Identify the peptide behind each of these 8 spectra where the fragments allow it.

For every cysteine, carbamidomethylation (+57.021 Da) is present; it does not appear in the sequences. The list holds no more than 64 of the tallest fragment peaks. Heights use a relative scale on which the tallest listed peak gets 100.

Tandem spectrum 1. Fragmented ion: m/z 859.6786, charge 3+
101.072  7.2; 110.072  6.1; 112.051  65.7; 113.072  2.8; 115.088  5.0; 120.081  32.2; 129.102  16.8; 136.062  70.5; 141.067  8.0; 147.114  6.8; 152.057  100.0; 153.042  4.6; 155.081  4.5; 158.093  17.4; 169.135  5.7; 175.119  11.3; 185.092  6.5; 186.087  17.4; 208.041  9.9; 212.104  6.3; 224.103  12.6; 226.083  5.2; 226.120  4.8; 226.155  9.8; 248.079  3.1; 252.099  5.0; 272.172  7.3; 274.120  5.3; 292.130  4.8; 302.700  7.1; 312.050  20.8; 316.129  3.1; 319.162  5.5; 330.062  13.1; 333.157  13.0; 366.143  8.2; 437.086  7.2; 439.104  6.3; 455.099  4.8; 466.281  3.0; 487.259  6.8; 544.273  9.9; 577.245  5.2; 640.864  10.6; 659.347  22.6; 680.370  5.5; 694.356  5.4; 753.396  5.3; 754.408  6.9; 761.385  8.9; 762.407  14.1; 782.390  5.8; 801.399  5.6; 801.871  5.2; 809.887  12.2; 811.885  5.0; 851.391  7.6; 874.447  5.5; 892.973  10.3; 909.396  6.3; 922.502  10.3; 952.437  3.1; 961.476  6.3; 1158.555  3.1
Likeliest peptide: NAFGS(ph)PSPGSGSGHGS(ph)ASGSAPGSATAR as its M+1 isotope
Posterior probability: 25%
Runners-up: NAFGSPS(ph)PGSGSGHGS(ph)ASGSAPGSATAR as its M+1 isotope (confidence 15%); NAFGS(ph)PS(ph)PGSGSGHGSASGSAPGSATAR as its M+1 isotope (confidence 10%); NAFGSPSPGSGS(ph)GHGS(ph)ASGSAPGSATAR as its M+1 isotope (confidence 5%); other (confidence 45%)
Localization is not certain.
Precursor neutral mass: 2576.014 Da (M+1 peak)
Marked peaks (best match): 110.072 -> immonium H | 120.081 -> immonium F | 158.093 -> a2 | 175.119 -> y1 | 186.087 -> b2 | 226.120 -> internal-APG | 316.129 -> b3-NH3 | 333.157 -> b3 | 487.259 -> y5-H2O | 659.347 -> y7 | 874.447 -> y10 | 909.396 -> y21-H2O++ | 961.476 -> y11 | 1158.555 -> y14-H3PO4

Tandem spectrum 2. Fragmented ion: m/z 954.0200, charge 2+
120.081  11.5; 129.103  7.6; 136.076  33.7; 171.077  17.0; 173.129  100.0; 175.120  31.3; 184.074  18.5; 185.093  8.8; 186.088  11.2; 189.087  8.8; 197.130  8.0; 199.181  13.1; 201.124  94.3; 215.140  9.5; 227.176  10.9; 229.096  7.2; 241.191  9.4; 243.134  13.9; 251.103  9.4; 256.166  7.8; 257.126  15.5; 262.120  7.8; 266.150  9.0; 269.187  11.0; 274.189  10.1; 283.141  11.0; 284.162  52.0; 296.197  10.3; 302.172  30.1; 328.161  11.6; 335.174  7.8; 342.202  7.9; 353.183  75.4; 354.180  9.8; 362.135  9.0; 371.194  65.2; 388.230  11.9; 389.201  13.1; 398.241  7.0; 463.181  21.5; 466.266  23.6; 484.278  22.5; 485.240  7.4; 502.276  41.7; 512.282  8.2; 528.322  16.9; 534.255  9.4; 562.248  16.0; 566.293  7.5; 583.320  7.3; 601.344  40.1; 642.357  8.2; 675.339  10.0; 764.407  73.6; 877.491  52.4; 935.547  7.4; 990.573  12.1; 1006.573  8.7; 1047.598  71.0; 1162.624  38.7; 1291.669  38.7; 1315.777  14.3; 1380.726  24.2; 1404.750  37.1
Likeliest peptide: SITSILEDGLLYVNNVR as its M+1 isotope
Posterior probability: 99%
Taxon: Neurospora crassa
Precursor neutral mass: 1906.025 Da (M+1 peak)
Order not fixed by the main ion series: S1-I2
Marked peaks: 136.076 -> immonium Y | 171.077 -> internal-TS-H2O | 173.129 -> a2 | 175.120 -> y1 | 189.087 -> internal-TS | 197.130 -> internal-IT-H2O | 199.181 -> internal-IL-CO | 201.124 -> b2 | 215.140 -> internal-IT | 227.176 -> internal-IL | 229.096 -> internal-NN | 243.134 -> internal-LE | 274.189 -> y2 | 284.162 -> b3-H2O | 302.172 -> b3 | 328.161 -> internal-VNN | 371.194 -> b4-H2O | 388.230 -> y3 | 389.201 -> b4 | 484.278 -> b5-H2O | 502.276 -> y4 | 601.344 -> y5 | 764.407 -> y6 | 877.491 -> y7 | 990.573 -> y8 | 1047.598 -> y9 | 1162.624 -> y10 | 1291.669 -> y11

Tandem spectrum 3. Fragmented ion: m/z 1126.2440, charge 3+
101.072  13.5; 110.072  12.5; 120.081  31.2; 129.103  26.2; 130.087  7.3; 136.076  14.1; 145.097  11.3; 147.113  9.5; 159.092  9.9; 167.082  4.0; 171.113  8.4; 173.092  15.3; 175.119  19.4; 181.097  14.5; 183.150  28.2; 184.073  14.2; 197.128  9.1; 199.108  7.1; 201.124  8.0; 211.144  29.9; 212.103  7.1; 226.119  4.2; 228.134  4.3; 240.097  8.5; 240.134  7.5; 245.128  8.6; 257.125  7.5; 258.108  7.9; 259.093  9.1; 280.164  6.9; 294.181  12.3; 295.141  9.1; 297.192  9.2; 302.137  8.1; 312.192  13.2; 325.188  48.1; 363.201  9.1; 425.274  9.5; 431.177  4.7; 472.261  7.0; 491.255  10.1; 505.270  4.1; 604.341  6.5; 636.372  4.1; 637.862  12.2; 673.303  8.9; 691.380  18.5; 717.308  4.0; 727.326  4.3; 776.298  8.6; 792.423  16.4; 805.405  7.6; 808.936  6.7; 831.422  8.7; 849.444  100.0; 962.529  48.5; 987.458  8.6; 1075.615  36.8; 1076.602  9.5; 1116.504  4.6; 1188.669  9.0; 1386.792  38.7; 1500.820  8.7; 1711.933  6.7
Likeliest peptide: TAEELEKWEGSEQFPLNPTLLLGTSIQTSR as its M+2 isotope
Posterior probability: 90%
Runners-up: TAEELEKWEGSEQFPLN(deam)PTLLLGTSIQTSR as its M+1 isotope (confidence 5%)
The 1 Da shift has two readings: isotope or deamidation.
Taxon: Neurospora crassa
Precursor neutral mass: 3375.710 Da (M+2 peak)
Order not fixed by the main ion series: T1-A2, L5-E6, K7-E9, G10-L16, P18-L20, T28-S29
Marked peaks (best match): 101.072 -> immonium Q | 120.081 -> immonium F | 145.097 -> a2 | 159.092 -> immonium W | 171.113 -> internal-LG | 173.092 -> b2 | 175.119 -> y1 | 181.097 -> internal-PT-H2O | 183.150 -> internal-PL-CO | 199.108 -> internal-PT | 201.124 -> internal-SI | 211.144 -> internal-PL | 212.103 -> internal-NP | 228.134 -> internal-LN | 240.097 -> internal-EQ-H2O | 245.128 -> y2-NH3 | 258.108 -> internal-EQ | 259.093 -> internal-EE | 294.181 -> internal-PTL-H2O | 302.137 -> b3 | 312.192 -> internal-PTL | 325.188 -> internal-PLN | 363.201 -> y3 | 425.274 -> internal-PTLL | 431.177 -> b4 | 491.255 -> y4 | 604.341 -> y5 | 636.372 -> y12-H2O++ | 673.303 -> b6 | 691.380 -> y6 | 792.423 -> y7 | 831.422 -> y8-H2O | 849.444 -> y8 | 962.529 -> y9 | 1075.615 -> y10 | 1116.504 -> b9 | 1386.792 -> y13 | 1500.820 -> y14

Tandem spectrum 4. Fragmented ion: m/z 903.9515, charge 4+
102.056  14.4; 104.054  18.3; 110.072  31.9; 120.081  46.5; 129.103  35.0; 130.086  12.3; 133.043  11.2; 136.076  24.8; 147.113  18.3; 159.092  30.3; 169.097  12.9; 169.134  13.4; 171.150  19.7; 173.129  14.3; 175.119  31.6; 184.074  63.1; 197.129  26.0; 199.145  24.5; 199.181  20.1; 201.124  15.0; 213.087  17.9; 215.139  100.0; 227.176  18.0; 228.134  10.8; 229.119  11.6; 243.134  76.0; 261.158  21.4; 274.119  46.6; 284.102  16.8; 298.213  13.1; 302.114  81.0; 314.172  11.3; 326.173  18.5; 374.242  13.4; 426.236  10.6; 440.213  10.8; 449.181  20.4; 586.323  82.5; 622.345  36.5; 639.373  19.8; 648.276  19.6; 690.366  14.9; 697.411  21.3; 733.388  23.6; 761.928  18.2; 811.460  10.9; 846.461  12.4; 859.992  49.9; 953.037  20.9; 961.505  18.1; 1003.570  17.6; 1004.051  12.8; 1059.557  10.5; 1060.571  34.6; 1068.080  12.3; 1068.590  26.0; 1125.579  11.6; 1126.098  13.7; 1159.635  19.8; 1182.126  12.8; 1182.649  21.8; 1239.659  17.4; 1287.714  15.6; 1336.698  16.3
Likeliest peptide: LEAGMCLYGHDLDETVSPVEAALSWIIPPNRR as its M+3 isotope
Posterior probability: 90%
Taxon: Neurospora crassa
Precursor neutral mass: 3611.777 Da (M+3 peak)
Order not fixed by the main ion series: L1-E2, G4-Y8, G9-H10, V16-S17, A21-I27, P28-R31
Marked peaks: 102.056 -> immonium E | 104.054 -> immonium M | 110.072 -> immonium H | 133.043 -> immonium C(cam) | 136.076 -> immonium Y | 159.092 -> immonium W | 175.119 -> y1 | 215.139 -> a2 | 243.134 -> b2 | 314.172 -> b3 | 326.173 -> internal-PVE | 622.345 -> y5-NH3 | 639.373 -> y5 | 697.411 -> y12++ | 761.928 -> y13++ | 811.460 -> y14++ | 859.992 -> y15++ | 953.037 -> y17++ | 1003.570 -> y18++ | 1059.557 -> y19-NH3++ | 1068.080 -> y19++ | 1068.590 -> y19++ isotope | 1125.579 -> y20++ | 1182.126 -> y21++ | 1239.659 -> y22++ | 1336.698 -> y24++

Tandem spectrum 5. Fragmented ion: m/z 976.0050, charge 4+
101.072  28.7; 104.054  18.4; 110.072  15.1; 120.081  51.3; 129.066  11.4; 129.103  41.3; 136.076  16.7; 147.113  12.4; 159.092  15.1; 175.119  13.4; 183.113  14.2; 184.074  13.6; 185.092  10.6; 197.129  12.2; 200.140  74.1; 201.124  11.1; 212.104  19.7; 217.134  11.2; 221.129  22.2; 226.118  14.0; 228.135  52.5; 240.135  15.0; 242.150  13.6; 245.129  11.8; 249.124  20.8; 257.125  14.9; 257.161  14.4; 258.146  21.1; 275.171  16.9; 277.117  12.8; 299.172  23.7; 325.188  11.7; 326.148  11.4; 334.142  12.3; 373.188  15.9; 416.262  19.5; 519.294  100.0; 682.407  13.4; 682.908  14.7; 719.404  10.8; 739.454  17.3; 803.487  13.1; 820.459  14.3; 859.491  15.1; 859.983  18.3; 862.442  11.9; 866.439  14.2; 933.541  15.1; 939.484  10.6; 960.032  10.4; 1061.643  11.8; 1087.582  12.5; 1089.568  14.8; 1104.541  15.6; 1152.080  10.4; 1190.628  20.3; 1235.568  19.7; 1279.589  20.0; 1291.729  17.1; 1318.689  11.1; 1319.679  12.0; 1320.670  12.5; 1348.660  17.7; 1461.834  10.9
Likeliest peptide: NLAGLYRDNSMLTFEGAQSLGAQGITEKLTSLPFQK as its M+2 isotope
Posterior probability: 70%
Runners-up: NLAGLYRDNSMLTFEGAQSLGAQ(deam)GITEKLTSLPFQK as its M+1 isotope (confidence 20%); other (confidence 10%)
The 1 Da shift has two readings: isotope or deamidation.
Taxon: Neurospora crassa
Precursor neutral mass: 3899.991 Da (M+2 peak)
Marked peaks (best match): 101.072 -> immonium Q | 104.054 -> immonium M | 120.081 -> immonium F | 129.066 -> internal-AG | 129.103 -> y1-H2O | 136.076 -> immonium Y | 147.113 -> y1 | 183.113 -> internal-SL-H2O | 200.140 -> a2 | 201.124 -> internal-SL | 217.134 -> internal-PF-CO | 221.129 -> internal-TF-CO | 228.135 -> b2 | 242.150 -> internal-LAG | 245.129 -> internal-PF | 249.124 -> internal-TF | 257.125 -> internal-GAQ | 257.161 -> y2-H2O | 258.146 -> y2-NH3 | 275.171 -> y2 | 277.117 -> internal-FE | 299.172 -> b3 | 334.142 -> internal-FEG | 373.188 -> internal-PFQ | 519.294 -> y4 | 719.404 -> y6 | 820.459 -> y7 | 859.491 -> y16++ | 933.541 -> y8 | 1061.643 -> y9 | 1087.582 -> y21++ | 1104.541 -> b10 | 1235.568 -> b11 | 1291.729 -> y11 | 1320.670 -> a12 | 1348.660 -> b12 | 1461.834 -> y13

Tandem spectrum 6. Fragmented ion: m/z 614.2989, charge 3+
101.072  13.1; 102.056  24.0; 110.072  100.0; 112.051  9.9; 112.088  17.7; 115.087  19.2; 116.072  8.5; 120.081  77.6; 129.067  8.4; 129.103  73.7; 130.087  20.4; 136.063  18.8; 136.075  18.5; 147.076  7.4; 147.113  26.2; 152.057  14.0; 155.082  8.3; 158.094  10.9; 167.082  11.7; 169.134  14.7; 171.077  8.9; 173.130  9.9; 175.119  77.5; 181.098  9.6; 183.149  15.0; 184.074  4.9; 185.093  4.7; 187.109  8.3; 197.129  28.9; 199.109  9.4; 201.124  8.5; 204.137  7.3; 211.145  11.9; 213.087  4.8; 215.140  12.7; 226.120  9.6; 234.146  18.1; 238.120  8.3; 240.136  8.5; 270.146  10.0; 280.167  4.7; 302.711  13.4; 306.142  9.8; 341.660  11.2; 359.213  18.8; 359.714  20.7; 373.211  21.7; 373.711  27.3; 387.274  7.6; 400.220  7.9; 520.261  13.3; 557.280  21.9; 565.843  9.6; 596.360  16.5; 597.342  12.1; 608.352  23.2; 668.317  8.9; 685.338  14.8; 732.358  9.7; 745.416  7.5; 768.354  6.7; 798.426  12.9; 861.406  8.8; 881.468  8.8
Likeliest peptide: EIGHS(ph)PEVILQTSHGR as its M+1 isotope
Posterior probability: 55%
Runners-up: other (confidence 45%)
Precursor neutral mass: 1839.875 Da (M+1 peak)
Marked peaks: 101.072 -> immonium Q | 102.056 -> a1 | 110.072 -> immonium H | 112.088 -> immonium R-NH3 | 158.094 -> y1-NH3 | 175.119 -> y1 | 215.140 -> a2 | 557.280 -> y5 | 668.317 -> y6-NH3 | 685.338 -> y6 | 798.426 -> y7

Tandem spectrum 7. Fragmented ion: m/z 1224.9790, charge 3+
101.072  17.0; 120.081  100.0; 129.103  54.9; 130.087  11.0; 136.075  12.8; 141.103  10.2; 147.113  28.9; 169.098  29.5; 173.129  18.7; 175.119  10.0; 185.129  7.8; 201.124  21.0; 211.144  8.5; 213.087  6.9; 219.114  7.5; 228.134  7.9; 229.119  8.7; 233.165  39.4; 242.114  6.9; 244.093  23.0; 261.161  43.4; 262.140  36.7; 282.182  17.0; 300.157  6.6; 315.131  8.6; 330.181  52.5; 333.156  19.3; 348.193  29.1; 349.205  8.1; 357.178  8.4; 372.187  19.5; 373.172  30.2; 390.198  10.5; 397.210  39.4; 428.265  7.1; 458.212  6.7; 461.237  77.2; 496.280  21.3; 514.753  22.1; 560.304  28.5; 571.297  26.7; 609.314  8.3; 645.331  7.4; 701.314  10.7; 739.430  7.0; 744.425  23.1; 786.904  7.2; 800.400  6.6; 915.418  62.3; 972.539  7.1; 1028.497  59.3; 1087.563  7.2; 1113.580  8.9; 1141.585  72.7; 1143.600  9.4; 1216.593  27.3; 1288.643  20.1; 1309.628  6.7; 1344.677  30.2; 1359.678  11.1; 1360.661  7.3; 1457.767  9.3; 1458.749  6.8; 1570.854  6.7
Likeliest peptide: AAGDRTEVDLIFANVTAQDILLKEDLDALVAQDK as its M+2 isotope
Posterior probability: 95%
Taxon: Neurospora crassa
Precursor neutral mass: 3671.915 Da (M+2 peak)
Order not fixed by the main ion series: A1-D4, R5-E7, N14-V15, T16-I20, L22-K23, L26-D27, A28-L29
Marked peaks: 101.072 -> immonium Q | 120.081 -> immonium F | 129.103 -> y1-H2O | 130.087 -> y1-NH3 | 147.113 -> y1 | 173.129 -> internal-VT-CO | 185.129 -> internal-AL | 201.124 -> internal-VT | 219.114 -> internal-FA | 229.119 -> internal-EV | 233.165 -> internal-IF-CO | 244.093 -> internal-QD | 261.161 -> internal-IF | 262.140 -> y2 | 300.157 -> internal-LDA | 315.131 -> b4 | 333.156 -> internal-FAN | 357.178 -> internal-QDI | 372.187 -> y3-H2O | 373.172 -> y3-NH3 | 390.198 -> y3 | 458.212 -> b9++ | 461.237 -> y4 | 514.753 -> b10++ | 560.304 -> y5 | 571.297 -> b11++ | 701.314 -> b7 | 744.425 -> y7 | 786.904 -> b15++ | 800.400 -> b8 | 915.418 -> b9 | 972.539 -> y9 | 1028.497 -> b10 | 1087.563 -> y10 | 1141.585 -> b11 | 1216.593 -> y11 | 1288.643 -> b12 | 1359.678 -> b13 | 1457.767 -> y13 | 1570.854 -> y14

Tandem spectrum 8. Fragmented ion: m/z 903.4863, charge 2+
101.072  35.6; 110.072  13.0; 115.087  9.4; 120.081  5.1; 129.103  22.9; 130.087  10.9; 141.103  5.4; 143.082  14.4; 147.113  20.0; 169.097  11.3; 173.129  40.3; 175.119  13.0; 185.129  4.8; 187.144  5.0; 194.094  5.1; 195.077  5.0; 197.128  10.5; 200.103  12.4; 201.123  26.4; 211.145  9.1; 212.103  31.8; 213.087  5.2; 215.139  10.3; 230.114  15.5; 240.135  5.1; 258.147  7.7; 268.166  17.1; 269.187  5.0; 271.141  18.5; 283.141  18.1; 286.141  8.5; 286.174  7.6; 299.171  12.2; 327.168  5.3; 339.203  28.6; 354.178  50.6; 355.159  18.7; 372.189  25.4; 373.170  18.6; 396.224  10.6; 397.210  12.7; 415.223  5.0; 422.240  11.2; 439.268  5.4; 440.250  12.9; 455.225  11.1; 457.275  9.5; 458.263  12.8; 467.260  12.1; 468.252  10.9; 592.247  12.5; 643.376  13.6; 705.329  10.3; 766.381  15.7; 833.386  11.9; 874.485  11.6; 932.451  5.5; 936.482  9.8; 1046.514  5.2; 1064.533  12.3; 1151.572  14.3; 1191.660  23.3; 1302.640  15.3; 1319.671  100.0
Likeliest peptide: SIDGIQPNDHQIQVIK as its M+1 isotope
Posterior probability: 50%
Runners-up: other (confidence 50%)
Precursor neutral mass: 1804.958 Da (M+1 peak)
Marked peaks: 101.072 -> immonium Q | 110.072 -> immonium H | 129.103 -> y1-H2O | 130.087 -> y1-NH3 | 147.113 -> y1 | 173.129 -> a2 | 201.123 -> b2 | 355.159 -> b4-H2O | 373.170 -> b4 | 468.252 -> b5-H2O | 1191.660 -> y10

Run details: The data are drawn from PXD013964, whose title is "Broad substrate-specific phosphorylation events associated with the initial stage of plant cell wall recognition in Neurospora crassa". Organism(s): Neurospora crassa. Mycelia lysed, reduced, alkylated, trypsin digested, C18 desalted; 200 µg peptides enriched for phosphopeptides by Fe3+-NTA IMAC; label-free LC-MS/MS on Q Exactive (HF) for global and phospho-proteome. Peptides were produced with trypsin as the protease.